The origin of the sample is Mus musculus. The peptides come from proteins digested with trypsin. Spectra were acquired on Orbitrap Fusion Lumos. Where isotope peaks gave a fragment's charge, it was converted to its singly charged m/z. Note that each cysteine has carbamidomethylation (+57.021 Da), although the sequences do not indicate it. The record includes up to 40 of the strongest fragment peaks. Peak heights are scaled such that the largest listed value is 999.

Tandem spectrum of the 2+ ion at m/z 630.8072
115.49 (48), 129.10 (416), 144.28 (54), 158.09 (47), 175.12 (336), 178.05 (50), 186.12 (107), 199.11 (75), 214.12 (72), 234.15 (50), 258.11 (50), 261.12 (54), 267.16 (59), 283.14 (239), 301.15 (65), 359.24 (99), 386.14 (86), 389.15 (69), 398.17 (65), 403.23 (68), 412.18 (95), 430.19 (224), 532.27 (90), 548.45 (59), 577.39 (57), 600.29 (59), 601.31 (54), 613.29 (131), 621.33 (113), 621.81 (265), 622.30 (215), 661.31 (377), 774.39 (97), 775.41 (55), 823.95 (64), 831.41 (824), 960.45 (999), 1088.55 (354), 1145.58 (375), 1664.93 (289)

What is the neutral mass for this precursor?
1259.600 Da; that is (m/z − 1.00728) times 2.

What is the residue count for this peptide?
The peptide has 11 residues.

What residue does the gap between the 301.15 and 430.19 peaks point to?
A gap of 129.04 fits glutamate (E), residue mass 129.04.

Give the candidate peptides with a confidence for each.
DGKEGIEEIDR
How sure: 99%

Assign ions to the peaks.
{"158.09": "y1-NH3", "175.12": "y1", "186.12": "internal-GK", "283.14": "b3-H2O", "301.15": "b3", "403.23": "y3", "412.18": "b4-H2O", "430.19": "b4", "532.27": "y4", "600.29": "b6", "621.81": "parent-H2O^2", "622.30": "parent-NH3^2", "661.31": "y5", "774.39": "y6", "831.41": "y7", "960.45": "y8", "1088.55": "y9", "1145.58": "y10"}

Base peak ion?
m/z 960.45 represents y8, namely the last 8 residues (EGIEEIDR), charge 1+.